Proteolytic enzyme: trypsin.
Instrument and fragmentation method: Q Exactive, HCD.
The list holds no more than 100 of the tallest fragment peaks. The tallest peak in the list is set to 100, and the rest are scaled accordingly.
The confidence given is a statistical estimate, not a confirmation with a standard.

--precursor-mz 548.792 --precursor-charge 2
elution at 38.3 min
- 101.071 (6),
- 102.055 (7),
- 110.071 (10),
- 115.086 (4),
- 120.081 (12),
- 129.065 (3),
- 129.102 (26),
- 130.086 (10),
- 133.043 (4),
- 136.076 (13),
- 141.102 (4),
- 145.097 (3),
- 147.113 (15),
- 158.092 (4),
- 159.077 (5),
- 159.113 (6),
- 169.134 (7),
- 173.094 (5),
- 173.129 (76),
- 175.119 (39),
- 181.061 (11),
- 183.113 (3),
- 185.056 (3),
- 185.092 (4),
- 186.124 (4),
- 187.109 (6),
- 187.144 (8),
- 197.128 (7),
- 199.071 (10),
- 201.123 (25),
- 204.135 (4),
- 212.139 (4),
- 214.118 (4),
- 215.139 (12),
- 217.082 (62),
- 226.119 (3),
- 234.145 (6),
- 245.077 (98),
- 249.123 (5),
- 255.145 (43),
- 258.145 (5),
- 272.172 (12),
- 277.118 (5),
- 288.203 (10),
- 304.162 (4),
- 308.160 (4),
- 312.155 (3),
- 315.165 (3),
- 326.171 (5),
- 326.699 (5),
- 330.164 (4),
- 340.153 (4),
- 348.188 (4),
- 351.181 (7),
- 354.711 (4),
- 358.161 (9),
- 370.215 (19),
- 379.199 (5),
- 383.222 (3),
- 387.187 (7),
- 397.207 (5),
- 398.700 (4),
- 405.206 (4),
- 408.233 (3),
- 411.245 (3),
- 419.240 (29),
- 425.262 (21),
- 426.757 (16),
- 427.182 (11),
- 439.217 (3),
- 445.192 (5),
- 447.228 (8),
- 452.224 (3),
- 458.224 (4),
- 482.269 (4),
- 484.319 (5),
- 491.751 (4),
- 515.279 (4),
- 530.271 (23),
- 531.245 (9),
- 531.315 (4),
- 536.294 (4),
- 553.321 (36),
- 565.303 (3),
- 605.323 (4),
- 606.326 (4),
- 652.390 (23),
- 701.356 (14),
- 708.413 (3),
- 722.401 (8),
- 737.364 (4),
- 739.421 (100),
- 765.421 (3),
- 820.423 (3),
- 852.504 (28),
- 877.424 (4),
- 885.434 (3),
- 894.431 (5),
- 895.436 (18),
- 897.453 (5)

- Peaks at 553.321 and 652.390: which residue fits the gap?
  The gap amounts to 99.069; the matching residue is valine (V) at residue mass 99.068.

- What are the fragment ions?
  y1+ +R 175.12, y2+ +I 288.20, y3+ +H 425.26, y4+ +Q 553.32, y5+ +V 652.39, y5++ 326.70, y6+ +S 739.42, y6++ 370.22, y7+ +I 852.50, y7++ 426.76, b2+ +DE 245.08, b3+ +I 358.16, b4+ +S 445.19, y1-NH3+ 158.09, y3-NH3+ 408.23, y4-NH3+ 536.29, y6-NH3+ 722.40, y8-H2O++ 482.27, b3-H2O+ 340.15, b4-H2O+ 427.18, a2+ 217.08, a3+ 330.16, int. SV-CO 159.11, int. IS-CO 173.13, int. IS-H2O 183.11, int. SV 187.11, int. IS 201.12, int. SVQ 315.17, int. SVQH 452.22, imm. Q 101.07, imm. E 102.06, imm. H 110.07

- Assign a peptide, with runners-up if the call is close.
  {"DEISVQHIR": "secure"}